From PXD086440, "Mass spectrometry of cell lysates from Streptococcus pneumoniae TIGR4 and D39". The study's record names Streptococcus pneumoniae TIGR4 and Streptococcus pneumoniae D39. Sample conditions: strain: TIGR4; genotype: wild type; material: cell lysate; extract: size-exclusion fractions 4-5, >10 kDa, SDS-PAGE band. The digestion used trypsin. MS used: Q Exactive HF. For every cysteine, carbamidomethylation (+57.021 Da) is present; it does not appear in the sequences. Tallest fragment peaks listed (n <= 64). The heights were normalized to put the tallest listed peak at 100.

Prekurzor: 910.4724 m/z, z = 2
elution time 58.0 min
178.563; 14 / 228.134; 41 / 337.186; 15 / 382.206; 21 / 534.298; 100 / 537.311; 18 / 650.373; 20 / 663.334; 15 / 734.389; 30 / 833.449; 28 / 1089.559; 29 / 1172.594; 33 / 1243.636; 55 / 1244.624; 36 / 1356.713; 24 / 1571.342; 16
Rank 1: VQTAIAM[+15.9949]QQVAEPYVR, probable, 90%
Modified residues: oxidation on M7 | Chemical formula: C79H130N22O25S | Matched intensity: 76% | Bonds covered: 6 of 15 | Protein's organism: Streptococcus pneumoniae | Neutral mass: 1818.930 Da | Residues whose order the peaks leave open: V1-Q2, T3-M7, P13-R16
Explained peaks: 534.298 is y4, 663.334 is y5, 734.389 is y6, 833.449 is y7, 1089.559 is y9, 228.134 is b2, 1172.594 is y10-CH4SO, 1243.636 is y11-CH4SO, 1356.713 is y12-CH4SO, 382.206 is b4-H2O